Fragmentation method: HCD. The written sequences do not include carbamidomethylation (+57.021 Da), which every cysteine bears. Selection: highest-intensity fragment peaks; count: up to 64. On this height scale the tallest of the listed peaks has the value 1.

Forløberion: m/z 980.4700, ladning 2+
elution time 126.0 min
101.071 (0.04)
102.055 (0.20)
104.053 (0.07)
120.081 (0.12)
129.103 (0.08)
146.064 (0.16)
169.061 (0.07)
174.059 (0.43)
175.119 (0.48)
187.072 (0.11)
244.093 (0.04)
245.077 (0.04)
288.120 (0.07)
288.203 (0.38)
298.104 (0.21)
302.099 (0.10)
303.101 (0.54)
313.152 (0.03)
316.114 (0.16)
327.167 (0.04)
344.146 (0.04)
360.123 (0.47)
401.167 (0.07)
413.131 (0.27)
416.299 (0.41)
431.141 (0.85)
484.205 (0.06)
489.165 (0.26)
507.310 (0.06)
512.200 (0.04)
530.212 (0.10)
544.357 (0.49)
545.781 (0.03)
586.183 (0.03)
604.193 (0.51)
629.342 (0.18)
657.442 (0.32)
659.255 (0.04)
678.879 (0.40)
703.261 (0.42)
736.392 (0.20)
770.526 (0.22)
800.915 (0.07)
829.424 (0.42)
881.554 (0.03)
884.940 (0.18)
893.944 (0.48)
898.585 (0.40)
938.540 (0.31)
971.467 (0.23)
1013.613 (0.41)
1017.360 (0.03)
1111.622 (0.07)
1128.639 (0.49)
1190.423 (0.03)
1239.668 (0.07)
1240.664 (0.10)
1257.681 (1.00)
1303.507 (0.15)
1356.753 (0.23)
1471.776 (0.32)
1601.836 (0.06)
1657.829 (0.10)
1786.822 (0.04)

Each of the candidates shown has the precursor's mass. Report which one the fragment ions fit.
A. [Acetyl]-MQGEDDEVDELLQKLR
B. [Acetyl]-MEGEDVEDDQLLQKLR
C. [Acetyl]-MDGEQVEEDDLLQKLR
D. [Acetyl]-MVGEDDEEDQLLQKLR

Pick B, [Acetyl]-MEGEDVEDDQLLQKLR. Matched b and y ions per candidate: 10 for A, 28 for B, 10 for C and 13 for D.

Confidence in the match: 0.99
Fragment annotation:
1257.681  y10
431.141  internal EGED
303.101  b2
604.193  b5
1128.639  y9
544.357  y4
893.944  y15++
175.119  y1
360.123  b3
174.059  b1
703.261  b6
829.424  y14++
416.299  y3
1013.613  y8
678.879  y11++
898.585  y7
288.203  y2
1471.776  y12
657.442  y5
489.165  b4
1356.753  y11
971.467  p-H2O++
770.526  y6
298.104  internal EGE-H2O
736.392  y12++
102.055  Imm-E
884.940  y15-H2O++
629.342  y10++
146.064  a1
316.114  internal EGE
1303.507  b11
187.072  internal EG
1657.829  y14
1240.664  y10-NH3
302.099  internal GED
1239.668  y10-H2O
1111.622  y9-NH3
169.061  internal EG-H2O
800.915  y13++
401.167  internal GEDV
104.053  Imm-M
507.310  y8++
245.077  internal ED
244.093  internal DQ
344.146  internal EDV
101.071  Imm-Q
881.554  y7-NH3
1190.423  b10
586.183  b5-H2O